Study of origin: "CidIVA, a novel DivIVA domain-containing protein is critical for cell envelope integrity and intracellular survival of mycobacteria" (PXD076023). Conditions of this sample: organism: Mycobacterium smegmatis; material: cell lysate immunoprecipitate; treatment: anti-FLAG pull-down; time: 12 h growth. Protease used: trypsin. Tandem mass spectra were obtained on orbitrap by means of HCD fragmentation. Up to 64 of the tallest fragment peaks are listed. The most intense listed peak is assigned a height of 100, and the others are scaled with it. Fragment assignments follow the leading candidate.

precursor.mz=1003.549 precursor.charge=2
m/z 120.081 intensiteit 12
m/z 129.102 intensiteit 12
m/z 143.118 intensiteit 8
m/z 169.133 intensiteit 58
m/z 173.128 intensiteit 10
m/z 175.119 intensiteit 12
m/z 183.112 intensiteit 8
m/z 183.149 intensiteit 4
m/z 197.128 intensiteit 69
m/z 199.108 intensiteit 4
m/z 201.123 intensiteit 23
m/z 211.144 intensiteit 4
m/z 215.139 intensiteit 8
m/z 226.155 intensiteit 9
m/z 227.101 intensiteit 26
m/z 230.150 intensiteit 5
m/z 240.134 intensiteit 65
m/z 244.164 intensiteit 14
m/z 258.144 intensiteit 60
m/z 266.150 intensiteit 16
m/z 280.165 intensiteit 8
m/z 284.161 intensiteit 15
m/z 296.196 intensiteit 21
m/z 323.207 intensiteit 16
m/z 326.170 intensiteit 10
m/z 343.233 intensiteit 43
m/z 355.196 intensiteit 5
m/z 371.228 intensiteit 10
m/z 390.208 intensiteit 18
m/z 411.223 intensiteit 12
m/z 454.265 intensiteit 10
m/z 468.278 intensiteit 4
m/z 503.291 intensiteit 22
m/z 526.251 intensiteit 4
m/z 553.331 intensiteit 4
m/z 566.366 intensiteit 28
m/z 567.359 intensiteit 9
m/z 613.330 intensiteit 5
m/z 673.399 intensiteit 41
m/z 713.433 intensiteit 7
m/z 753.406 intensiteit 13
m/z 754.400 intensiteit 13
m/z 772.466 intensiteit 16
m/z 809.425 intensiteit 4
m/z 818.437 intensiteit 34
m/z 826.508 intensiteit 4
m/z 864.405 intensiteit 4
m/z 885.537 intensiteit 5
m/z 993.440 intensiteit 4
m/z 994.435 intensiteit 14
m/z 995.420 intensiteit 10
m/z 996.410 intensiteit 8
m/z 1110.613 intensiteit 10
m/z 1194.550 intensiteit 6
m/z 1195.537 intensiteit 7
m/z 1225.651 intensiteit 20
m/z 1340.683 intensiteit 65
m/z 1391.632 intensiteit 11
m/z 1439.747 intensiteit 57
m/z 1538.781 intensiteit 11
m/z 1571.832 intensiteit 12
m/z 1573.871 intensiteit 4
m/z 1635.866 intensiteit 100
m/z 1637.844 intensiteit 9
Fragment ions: 175.12 y1 +R, 390.21 y3 +TN, 503.29 y4 +I, 673.40 y6 +GI, 772.47 y7 +V, 1110.61 y11, 1225.65 y12 +D, 613.33 y12 2+, 1340.68 y13 +D, 1439.75 y14 +V, 1635.87 y16 +PV, 818.44 y16 2+, 201.12 b2 +IS, 258.14 b3 +G, 371.23 b4 +L, 468.28 b5 +P, 809.43 y16-H2O 2+, 183.11 b2-H2O, 240.13 b3-H2O, 173.13 a2, 230.15 a3, 343.23 a4, 169.13 int PV-CO, 183.15 int LP-CO, 197.13 int PV, 211.14 int LP, 215.14 int IT, 296.20 int PVV, 355.20 int SGLP, 411.22 int PVVD, 526.25 int PVVDD
Candidates:
- ISGLPVVDDD[Dehydrated]GALVGIITNR, probability 0.75
- ISGLPVVDD[Dehydrated]DGALVGIITNR, probability 0.10
Too few site-determining ions to place the modification firmly.